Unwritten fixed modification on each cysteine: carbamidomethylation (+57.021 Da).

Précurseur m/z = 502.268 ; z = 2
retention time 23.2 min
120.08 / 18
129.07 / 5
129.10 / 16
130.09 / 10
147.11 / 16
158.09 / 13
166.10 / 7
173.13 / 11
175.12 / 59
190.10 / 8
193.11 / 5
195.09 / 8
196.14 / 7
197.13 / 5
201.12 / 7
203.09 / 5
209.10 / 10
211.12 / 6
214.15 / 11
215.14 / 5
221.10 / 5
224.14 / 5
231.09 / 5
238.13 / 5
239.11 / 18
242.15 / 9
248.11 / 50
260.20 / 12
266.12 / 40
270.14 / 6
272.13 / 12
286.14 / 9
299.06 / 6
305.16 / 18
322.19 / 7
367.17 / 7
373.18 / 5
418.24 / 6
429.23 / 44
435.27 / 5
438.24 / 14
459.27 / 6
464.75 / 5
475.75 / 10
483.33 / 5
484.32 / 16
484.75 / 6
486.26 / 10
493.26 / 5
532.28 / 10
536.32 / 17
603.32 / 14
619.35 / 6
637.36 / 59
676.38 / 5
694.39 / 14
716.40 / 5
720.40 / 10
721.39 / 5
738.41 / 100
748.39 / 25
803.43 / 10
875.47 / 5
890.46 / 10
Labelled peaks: 175.12 (y1+ +R), 322.19 (y2+ +F), 435.27 (y3+ +L), 536.32 (y4+ +T), 637.36 (y5+ +T), 738.41 (y6+ +T), 875.47 (y7+ +H), 438.24 (y7++), 129.07 (b2+ +GA), 266.12 (b3+ +H), 367.17 (b4+ +T), 158.09 (y1-NH3+), 305.16 (y2-NH3+), 418.24 (y3-NH3+), 619.35 (y5-H2O+), 720.40 (y6-H2O+), 429.23 (y7-H2O++), 464.75 (y8-H2O++), 248.11 (b3-H2O+), 238.13 (a3+), 493.26 (p-H2O++), 197.13 (internal-TL-H2O), 209.10 (internal-AH), 211.12 (internal-HT-CO), 215.14 (internal-TL), 221.10 (internal-HT-H2O), 239.11 (internal-HT), 120.08 (immonium F)
Peptide matches:
1) GAHTTTLFR, 99%
Molecular formula: C44H70N14O13; Calculated mass: 1002.5247 Da; Explained intensity: 62%; Cleavages seen: 7 of 8; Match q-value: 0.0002; Organism: Mus musculus
Likely co-fragmented peptide: ISSLASGNVR, charge 2, m/z 502.28; its peaks: 201.12 (b2+), 532.28 (y5+), 603.32 (y6+), 716.40 (y7+), 803.43 (y8+), 890.46 (y9+)

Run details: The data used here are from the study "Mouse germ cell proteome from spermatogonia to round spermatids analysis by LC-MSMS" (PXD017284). This sample is of Mus musculus origin. The sample: material: male germ cells; fraction: fraction 4. Digestion was done with trypsin. The peptide ions were fragmented by HCD; the mass spectrometer was Q Exactive HF.